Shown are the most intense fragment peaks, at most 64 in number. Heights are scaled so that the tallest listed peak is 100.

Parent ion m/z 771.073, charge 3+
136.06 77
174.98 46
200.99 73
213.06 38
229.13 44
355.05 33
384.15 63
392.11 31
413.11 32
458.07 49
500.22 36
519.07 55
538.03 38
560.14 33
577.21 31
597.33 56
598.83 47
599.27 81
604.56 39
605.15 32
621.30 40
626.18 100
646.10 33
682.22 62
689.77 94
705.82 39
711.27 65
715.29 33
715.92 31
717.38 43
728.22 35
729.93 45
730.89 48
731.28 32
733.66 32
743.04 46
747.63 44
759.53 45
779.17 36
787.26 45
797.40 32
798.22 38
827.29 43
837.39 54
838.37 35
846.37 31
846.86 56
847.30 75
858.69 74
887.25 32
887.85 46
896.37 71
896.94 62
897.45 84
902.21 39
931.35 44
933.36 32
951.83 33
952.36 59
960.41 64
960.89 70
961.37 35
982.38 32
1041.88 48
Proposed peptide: DLYQVNIRPAEDANLVVPER
Assignment confidence: firm
Modifications: none
Formula: C101H163N29O33
Calculated monoisotopic mass: 2310.1968 Da
Species: Trichodesmium erythraeum
Observed mass: 2310.197 Da
Residues the ladder does not order: D1-L2, N6-I7, R8-D12, A13-L15, V17-E19
Explained peaks: 136.06 -> immonium Y; 174.98 -> y1; 229.13 -> b2; 392.11 -> b3; 500.22 -> y4; 599.27 -> y5; 733.66 -> y13 2+; 846.37 -> b7; 847.30 -> y15 2+; 896.37 -> y16 2+; 897.45 -> y8; 960.89 -> y17 2+; 1041.88 -> y18 2+

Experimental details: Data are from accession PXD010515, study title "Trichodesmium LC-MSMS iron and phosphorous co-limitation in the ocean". Sample organism: Trichodesmium erythraeum IMS101. Digestion was done with trypsin. Acquired on Orbitrap Fusion. Fragments were measured at unit resolution, so match them within 0.5 m/z.